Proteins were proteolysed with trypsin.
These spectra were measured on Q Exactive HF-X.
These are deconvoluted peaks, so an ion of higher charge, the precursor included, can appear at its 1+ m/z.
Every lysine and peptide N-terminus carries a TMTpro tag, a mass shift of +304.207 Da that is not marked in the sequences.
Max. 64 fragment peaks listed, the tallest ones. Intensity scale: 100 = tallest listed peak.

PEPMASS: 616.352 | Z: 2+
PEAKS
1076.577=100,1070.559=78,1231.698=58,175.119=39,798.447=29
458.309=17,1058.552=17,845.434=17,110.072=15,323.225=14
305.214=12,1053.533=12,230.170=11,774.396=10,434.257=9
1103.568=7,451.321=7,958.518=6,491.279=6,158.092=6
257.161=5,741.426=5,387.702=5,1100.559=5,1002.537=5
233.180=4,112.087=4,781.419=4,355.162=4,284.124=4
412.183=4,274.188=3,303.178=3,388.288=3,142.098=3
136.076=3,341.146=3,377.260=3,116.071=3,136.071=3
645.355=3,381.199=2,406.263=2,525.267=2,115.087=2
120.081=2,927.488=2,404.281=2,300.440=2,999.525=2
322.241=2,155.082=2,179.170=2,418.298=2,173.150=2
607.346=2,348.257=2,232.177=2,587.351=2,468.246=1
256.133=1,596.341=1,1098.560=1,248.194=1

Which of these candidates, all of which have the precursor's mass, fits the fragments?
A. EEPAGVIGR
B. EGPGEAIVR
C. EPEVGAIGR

Selected: B, EGPGEAIVR. The number of matched b and y ions is 3 for A, 12 for B and 3 for C.

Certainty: confident
Assigned peaks:
- R-NH3 immonium, 112.087
- y1-NH3, 158.092
- y1, 175.119
- y2-NH3, 257.161
- y2, 274.188
- internal PGE, 284.124
- tag ion, 305.214
- internal GPGE, 341.146
- internal PGEA, 355.162
- a1, 406.263
- b1, 434.257
- y4, 458.309
- internal PGEAI, 468.246
- b2, 491.279
- y5, 587.351
- parent-H2O²⁺, 607.346
- b4, 645.355
- y7, 741.426
- b5, 774.396
- y8-NH3, 781.419
- y8, 798.447
- b6, 845.434
- b7, 958.518
- parent, 1231.698